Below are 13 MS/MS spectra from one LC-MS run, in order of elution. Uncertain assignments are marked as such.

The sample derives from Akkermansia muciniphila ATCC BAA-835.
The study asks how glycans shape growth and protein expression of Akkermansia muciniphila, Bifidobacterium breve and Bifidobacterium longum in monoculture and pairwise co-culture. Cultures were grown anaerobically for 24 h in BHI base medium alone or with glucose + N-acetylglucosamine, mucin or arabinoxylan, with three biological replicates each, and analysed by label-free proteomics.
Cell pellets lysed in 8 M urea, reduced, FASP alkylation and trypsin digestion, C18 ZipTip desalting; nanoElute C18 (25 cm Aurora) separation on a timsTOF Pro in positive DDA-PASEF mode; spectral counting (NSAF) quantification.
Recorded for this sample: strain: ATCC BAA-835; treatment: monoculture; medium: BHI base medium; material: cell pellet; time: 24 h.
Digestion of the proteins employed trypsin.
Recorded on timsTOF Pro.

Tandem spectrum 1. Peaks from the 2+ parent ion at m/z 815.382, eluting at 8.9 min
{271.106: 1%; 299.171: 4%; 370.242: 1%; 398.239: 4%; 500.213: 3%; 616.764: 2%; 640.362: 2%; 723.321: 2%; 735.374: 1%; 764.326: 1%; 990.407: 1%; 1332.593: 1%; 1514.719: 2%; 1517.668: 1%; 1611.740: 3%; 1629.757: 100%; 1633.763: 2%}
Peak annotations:
- 271.106: y2
- 500.213: y5
- 990.407: y9
- 616.764: y11++
- 723.321: y13++
- 299.171: b3
- 398.239: b4
- 640.362: b6
- 370.242: a4
- 1629.757: parent
Peptide candidates:
1) IANVIEHTDHAASHD | 90%

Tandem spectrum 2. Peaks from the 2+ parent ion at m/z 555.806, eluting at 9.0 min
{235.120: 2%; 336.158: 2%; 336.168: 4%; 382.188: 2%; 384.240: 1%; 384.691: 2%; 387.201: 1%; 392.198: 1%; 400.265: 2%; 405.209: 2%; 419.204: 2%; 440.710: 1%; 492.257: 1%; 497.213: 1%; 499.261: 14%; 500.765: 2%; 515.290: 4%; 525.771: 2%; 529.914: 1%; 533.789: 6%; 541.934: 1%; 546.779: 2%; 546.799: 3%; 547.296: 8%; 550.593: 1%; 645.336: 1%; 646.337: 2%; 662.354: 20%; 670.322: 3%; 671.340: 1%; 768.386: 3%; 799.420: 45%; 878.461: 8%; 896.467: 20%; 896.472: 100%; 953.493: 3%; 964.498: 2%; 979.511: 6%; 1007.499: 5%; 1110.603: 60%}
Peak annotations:
- 400.265: y3
- 515.290: y4
- 662.354: y5
- 799.420: y6
- 896.472: y7
- 499.261: y8++
- 964.498: b8
- 645.336: y5-NH3
- 878.461: y7-H2O
- 979.511: y8-H2O
- 546.799: parent-H2O++
- 547.296: parent-NH3++
- 1110.603: parent
- 235.120: int(PH)
- 382.188: int(PHF)
- 419.204: int(FDR)
- 497.213: int(PHFD)
Peptide candidates:
1) ITPHFDRPK | 90%
2) ITPHFDKPR | 5%

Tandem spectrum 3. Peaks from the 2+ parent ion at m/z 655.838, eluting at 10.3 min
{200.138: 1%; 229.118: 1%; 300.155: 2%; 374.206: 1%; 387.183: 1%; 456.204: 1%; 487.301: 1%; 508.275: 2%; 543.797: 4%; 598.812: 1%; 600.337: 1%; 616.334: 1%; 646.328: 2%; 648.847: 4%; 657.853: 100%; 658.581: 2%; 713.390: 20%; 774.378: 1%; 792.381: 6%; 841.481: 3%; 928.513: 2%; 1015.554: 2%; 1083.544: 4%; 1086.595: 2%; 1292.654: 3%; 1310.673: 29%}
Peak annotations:
- 792.381: y7
- 1083.544: y9
- 598.812: y10++
- 616.334: b5
- 774.378: y7-H2O
- 200.138: a2
- 1310.673: parent
Peptide candidates:
1) NIYKPEQGSFK | 90%

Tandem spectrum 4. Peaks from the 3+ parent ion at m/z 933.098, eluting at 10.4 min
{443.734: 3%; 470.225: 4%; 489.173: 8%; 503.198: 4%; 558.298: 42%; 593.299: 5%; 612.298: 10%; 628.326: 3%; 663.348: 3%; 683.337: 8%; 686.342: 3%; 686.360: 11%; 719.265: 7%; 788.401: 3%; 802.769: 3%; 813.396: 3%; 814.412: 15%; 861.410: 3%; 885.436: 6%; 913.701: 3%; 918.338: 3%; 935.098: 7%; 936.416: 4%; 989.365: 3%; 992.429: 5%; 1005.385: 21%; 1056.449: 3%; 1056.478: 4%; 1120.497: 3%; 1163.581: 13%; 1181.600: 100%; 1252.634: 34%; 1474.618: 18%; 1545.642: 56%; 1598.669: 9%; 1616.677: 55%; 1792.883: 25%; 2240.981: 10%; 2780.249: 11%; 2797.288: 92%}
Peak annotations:
- 558.298: y6
- 686.360: y7
- 814.412: y8
- 885.436: y9
- 1181.600: y12
- 1252.634: y13
- 1792.883: y19
- 489.173: b4
- 719.265: b6
- 1005.385: b9
- 1474.618: b14
- 1545.642: b15
- 1616.677: b16
- 1163.581: y12-H2O
- 1598.669: b16-H2O
- 470.225: int(PATEA)
Peptide candidates:
1) MNNETENTAPATEAAAPAQAQQPATGGR | 90%

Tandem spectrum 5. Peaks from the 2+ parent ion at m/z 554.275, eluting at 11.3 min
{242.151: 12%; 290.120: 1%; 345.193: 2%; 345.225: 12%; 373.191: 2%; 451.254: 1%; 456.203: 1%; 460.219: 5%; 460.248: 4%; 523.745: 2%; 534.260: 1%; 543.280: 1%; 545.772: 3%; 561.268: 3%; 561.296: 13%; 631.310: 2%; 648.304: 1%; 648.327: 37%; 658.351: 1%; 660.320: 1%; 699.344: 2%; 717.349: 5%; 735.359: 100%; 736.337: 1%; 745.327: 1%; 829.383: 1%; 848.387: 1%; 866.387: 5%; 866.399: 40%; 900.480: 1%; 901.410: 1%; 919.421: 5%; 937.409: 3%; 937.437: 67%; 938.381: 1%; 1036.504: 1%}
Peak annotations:
- 345.225: y3
- 460.248: y4
- 561.296: y5
- 648.327: y6
- 735.359: y7
- 866.399: y8
- 937.437: y9
- 1036.504: y10
- 242.151: b3
- 373.191: b4
- 460.219: b5
- 648.304: b7
- 543.280: y5-H2O
- 717.349: y7-H2O
- 848.387: y8-H2O
- 919.421: y9-H2O
- 345.193: a4
Peptide candidates:
1) AVAMSSTDGLR | 99%

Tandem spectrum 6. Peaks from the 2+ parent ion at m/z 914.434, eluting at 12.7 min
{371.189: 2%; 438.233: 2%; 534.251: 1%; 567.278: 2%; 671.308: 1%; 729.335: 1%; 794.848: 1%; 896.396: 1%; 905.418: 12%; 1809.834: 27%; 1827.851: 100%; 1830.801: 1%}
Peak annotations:
- 438.233: y3
- 567.278: y4
- 729.335: y11++
- 371.189: b3
- 671.308: b5
- 896.396: b7-H2O
- 905.418: parent-H2O++
- 1827.851: parent
Peptide candidates:
1) QIEHYNEAYLEYQK | 90%

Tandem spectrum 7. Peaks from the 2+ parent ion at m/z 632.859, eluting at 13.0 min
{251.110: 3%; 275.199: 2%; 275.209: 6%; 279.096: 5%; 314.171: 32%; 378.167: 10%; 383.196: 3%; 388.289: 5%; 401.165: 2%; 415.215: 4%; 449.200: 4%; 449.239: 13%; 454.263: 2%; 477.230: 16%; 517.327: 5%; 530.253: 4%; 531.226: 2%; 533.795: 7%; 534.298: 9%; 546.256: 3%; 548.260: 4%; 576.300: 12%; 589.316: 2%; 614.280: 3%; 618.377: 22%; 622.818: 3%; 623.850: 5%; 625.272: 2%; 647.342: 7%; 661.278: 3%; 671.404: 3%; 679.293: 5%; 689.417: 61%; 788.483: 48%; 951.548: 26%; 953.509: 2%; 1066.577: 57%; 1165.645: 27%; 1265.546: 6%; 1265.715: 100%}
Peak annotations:
- 275.209: y2
- 388.289: y3
- 517.327: y4
- 618.377: y5
- 689.417: y6
- 788.483: y7
- 951.548: y8
- 1066.577: y9
- 533.795: y9++
- 1165.645: y10
- 314.171: b3
- 477.230: b4
- 576.300: b5
- 647.342: b6
- 671.404: y6-H2O
- 449.239: a4
- 623.850: parent-H2O++
- 279.096: int(DY)
- 378.167: int(VDY)
- 415.215: int(ATEL)
- 449.200: int(DYVA)
- 534.298: y9++ isotope
Peptide candidates:
1) VVDYVATELKK | 99%

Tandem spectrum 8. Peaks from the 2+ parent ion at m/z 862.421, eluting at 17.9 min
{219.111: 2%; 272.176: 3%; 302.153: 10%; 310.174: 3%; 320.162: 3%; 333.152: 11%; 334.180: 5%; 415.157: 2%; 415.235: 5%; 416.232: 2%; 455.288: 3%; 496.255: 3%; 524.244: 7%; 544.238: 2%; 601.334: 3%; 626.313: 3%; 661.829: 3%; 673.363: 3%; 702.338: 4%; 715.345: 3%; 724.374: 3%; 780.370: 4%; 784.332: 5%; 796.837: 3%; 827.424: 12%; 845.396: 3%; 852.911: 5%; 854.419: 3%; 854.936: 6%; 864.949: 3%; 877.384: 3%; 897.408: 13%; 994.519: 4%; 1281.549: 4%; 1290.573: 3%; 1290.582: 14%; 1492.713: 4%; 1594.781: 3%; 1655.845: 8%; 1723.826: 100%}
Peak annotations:
- 272.176: y2
- 601.334: y5
- 827.424: y7
- 524.244: b5
- 784.332: b7
- 897.408: b8
- 496.255: a5
- 1723.826: parent
Peptide candidates:
1) SHADLMEIPESELPR | 90%

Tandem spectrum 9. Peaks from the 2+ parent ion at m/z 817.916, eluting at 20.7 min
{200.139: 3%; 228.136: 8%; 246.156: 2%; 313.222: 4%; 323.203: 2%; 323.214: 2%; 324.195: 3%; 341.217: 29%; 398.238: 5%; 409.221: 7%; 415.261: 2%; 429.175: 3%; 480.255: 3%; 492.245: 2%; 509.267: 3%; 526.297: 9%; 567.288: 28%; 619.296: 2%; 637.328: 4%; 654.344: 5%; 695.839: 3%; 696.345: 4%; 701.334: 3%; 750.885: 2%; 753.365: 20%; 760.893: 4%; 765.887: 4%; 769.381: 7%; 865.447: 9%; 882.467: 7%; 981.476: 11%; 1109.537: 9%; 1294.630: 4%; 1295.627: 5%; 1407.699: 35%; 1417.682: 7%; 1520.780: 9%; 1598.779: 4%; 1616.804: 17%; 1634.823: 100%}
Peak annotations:
- 246.156: y2
- 409.221: y3
- 480.255: y4
- 567.288: y5
- 753.365: y6
- 981.476: y8
- 1109.537: y9
- 619.296: y10++
- 1407.699: y12
- 1520.780: y13
- 760.893: y13++
- 228.136: b2
- 341.217: b3
- 398.238: b4
- 526.297: b5
- 769.381: b7
- 882.467: b8
- 695.839: y12-NH3++
- 323.203: b3-H2O
- 324.195: b3-NH3
- 509.267: b5-NH3
- 637.328: b6-NH3
- 865.447: b8-NH3
- 200.139: a2
- 313.222: a3
- 1634.823: parent
- 696.345: y12-NH3++ isotope
Peptide candidates:
1) NLLGQQDLWSAYAR | 99%

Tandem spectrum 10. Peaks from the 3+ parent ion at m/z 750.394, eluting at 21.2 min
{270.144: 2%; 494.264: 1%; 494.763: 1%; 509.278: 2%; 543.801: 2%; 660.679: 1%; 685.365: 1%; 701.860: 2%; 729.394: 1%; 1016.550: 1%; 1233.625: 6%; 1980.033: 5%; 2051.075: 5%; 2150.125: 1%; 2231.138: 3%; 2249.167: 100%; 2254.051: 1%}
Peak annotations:
- 1016.550: y9
- 1980.033: y18
- 660.679: y18+++
- 2051.075: y19
- 270.144: b3
- 494.264: b10++
- 543.801: b11++
- 1233.625: b12
- 2249.167: parent
Peptide candidates:
1) TPAPVAALHEVM[Oxidation]PAAFNELVR | 90%

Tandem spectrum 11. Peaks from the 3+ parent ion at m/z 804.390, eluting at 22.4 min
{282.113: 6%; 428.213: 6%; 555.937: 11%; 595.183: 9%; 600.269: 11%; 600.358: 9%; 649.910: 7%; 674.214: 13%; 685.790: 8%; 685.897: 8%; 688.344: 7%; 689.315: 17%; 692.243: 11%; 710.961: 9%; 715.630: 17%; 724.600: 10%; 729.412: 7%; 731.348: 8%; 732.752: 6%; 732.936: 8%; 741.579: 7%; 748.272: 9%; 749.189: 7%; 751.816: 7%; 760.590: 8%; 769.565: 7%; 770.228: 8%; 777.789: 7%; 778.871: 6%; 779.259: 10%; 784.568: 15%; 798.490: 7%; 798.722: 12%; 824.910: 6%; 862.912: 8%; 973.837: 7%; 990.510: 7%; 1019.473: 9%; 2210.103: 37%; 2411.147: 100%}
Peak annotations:
- 862.912: y16++
- 2210.103: y20
- 282.113: b3-NH3
- 798.722: parent-NH3+++
- 2411.147: parent
Peptide candidates:
1) NSPFLQGLPDEFELPSAHAEGR | 60%

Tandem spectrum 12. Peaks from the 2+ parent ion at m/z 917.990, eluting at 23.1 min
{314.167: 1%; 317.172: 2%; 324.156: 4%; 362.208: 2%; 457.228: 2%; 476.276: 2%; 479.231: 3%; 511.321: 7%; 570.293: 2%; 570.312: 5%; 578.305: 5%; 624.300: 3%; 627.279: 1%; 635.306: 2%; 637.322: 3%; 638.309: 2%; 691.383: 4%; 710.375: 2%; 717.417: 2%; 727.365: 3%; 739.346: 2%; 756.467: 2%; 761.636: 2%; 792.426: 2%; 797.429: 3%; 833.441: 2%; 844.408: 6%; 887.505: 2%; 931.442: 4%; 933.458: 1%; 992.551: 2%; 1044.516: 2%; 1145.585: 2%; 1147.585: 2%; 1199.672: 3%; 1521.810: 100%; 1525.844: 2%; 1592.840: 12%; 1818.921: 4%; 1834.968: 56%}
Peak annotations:
- 362.208: y3
- 717.417: y6
- 887.505: y8
- 1521.810: y14
- 1592.840: y15
- 314.167: b3
- 637.322: b6
- 833.441: b8
- 1834.968: parent
- 324.156: int(PPE)
- 635.306: int(PPEPVD)
Peptide candidates:
1) ELAPPEPVDGLLEITNK | 90%

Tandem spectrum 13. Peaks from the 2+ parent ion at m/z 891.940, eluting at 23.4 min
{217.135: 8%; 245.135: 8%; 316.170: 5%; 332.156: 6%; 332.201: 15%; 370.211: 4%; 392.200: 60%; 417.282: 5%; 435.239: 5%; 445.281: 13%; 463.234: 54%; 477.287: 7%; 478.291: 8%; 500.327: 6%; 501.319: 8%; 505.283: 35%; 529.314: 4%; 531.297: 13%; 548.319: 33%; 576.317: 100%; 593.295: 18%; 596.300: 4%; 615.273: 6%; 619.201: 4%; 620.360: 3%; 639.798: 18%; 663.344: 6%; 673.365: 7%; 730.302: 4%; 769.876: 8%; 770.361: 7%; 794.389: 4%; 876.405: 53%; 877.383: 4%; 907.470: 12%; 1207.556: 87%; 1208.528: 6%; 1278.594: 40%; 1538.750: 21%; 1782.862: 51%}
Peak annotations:
- 593.295: y5
- 876.405: y8
- 1207.556: y11
- 1278.594: y12
- 639.798: y12++
- 1538.750: y14
- 769.876: y14++
- 245.135: b2
- 392.200: b3
- 505.283: b4
- 576.317: b5
- 673.365: b6
- 907.470: b8
- 217.135: a2
- 477.287: a4
- 1782.862: parent
- 332.156: int(APY)
- 463.234: int(MFLA)
- 615.273: int(PYAPDA)
Peptide candidates:
1) IMFLAPYAPDAPDFSK | 90%